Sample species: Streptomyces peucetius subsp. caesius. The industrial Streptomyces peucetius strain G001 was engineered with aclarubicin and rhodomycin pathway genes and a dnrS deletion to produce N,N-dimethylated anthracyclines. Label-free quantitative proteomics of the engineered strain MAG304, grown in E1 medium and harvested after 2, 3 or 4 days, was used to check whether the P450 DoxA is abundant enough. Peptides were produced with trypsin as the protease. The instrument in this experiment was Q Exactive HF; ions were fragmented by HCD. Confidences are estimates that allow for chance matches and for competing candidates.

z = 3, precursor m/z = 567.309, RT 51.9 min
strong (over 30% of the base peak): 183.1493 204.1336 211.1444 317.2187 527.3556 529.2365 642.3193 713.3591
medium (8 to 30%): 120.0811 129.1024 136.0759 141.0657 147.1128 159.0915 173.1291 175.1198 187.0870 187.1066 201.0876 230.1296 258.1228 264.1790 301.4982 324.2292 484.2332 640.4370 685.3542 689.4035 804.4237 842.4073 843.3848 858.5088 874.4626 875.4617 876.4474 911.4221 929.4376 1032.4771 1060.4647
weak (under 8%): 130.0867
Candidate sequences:
1. NREEIAESMIPIIGK [0.99]
Modifications: none | Bonds covered: 10 of 14 | Species: Streptomyces peucetius | Observed mass: 1698.905 Da | Residues the ladder does not order: N1-E4, P11-I12
Fragment annotation: 147.1128 is y1, 204.1336 is y2, 317.2187 is y3, 527.3556 is y5, 264.1790 is y5++, 640.4370 is y6, 858.5088 is y8, 529.2365 is b4, 642.3193 is b5, 713.3591 is b6, 842.4073 is b7, 929.4376 is b8, 1060.4647 is b9, 129.1024 is y1-H2O, 130.0867 is y1-NH3, 187.1066 is y2-NH3, 911.4221 is b8-H2O, 1032.4771 is a9, 183.1493 is int. IP-CO, 201.0876 is int. AE, 211.1444 is int. IP, 324.2292 is int. IPI